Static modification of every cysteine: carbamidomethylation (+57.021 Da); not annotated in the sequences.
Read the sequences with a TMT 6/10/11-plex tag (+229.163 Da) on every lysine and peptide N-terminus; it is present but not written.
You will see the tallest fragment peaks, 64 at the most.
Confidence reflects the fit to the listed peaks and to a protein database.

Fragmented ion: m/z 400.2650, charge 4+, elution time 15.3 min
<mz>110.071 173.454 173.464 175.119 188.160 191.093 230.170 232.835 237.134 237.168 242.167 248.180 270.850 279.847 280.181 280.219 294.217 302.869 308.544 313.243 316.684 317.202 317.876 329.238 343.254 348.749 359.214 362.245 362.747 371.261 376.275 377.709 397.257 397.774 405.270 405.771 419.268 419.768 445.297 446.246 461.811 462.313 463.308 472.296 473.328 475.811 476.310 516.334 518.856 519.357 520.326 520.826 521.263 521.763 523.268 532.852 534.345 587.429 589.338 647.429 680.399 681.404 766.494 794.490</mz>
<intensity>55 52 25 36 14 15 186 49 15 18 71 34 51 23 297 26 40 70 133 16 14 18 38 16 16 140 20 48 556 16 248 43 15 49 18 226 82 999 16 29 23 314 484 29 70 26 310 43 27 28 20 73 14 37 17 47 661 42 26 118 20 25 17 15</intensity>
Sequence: KHNLLASK (confidence 99%)
Modified residues: only the fixed ones
Calculated mass: 1597.0284 Da
Precursor error: +1.6 ppm
Intensity explained: 67%
Cleavages seen: 7 of 7
Neutral mass: 1597.031 Da
Ions assigned:
| m/z | ion |
|---|---|
| 376.275 | y1 |
| 463.308 | y2 |
| 534.345 | y3 |
| 647.429 | y4 |
| 587.429 | b1 |
| 294.217 | b1^2 |
| 362.747 | b2^2 |
| 242.167 | b2^3 |
| 419.768 | b3^2 |
| 280.181 | b3^3 |
| 476.310 | b4^2 |
| 317.876 | b4^3 |
| 532.852 | b5^2 |
| 445.297 | y2-H2O |
| 516.334 | y3-H2O |
| 110.071 | immonium H |
| 230.170 | whole tag |

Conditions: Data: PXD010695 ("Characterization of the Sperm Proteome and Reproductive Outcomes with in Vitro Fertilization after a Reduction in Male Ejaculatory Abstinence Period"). Origin (species): Homo sapiens. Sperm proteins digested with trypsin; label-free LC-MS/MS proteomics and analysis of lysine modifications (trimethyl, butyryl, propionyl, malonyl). Recorded for this sample: material: sperm from semen; clinical group: normal. The enzyme used for digestion was trypsin. Mass spectrometer: Orbitrap Fusion. Fragmentation method: HCD.